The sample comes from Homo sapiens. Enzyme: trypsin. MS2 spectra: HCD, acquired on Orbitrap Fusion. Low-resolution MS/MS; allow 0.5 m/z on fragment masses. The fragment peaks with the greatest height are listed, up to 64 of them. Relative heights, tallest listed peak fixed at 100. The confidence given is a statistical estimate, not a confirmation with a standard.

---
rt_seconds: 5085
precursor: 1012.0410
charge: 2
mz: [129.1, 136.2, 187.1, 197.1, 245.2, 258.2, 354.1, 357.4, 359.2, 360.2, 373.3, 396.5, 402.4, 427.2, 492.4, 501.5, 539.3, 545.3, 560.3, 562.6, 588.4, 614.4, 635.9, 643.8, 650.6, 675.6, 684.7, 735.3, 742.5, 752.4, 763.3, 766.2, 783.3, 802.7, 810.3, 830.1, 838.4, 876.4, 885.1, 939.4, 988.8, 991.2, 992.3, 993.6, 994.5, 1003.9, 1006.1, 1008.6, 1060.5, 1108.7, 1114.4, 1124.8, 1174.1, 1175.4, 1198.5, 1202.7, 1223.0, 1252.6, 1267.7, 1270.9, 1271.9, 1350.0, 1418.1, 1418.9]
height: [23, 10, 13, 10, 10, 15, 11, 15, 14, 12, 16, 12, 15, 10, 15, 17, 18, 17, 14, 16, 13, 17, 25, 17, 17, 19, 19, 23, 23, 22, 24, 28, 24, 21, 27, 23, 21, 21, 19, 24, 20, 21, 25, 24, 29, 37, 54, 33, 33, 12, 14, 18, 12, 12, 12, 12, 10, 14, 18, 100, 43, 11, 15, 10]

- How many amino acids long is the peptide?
  18 residues.

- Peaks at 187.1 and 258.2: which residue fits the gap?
  The separation is 71.1, consistent with alanine (A) at residue mass 71.0.

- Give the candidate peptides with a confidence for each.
  EGAFSNFPISEETIKLLK - 0.99

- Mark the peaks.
  y(1)-H2O: 129.1
b(2): 187.1
b(3): 258.2
y(3): 373.3
b(5): 492.4
y(4): 501.5
b(6)-H2O: 588.4
y(5): 614.4
y(11)++: 635.9
b(7)-H2O: 735.3
y(14)++: 810.3
precursor-NH3++: 1003.9
y(9): 1060.5
y(11): 1270.9
y(11) M+1: 1271.9
y(12): 1418.1
y(12) M+1: 1418.9

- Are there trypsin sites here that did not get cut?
  1 missed, following K15.

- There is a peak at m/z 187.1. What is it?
  The ion b(2) gives the peak at m/z 187.1; it corresponds to the first 2 residues (EG), charge 1+.

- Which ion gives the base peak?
  The peak at m/z 1270.9 comes from y(11), that is, the last 11 residues (PISEETIKLLK), charge 1+.

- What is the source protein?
  ATP-dependent RNA helicase DDX50 (DDX50, Q9BQ39), residues 136 to 153 (not unique: other genes encoding it, 1).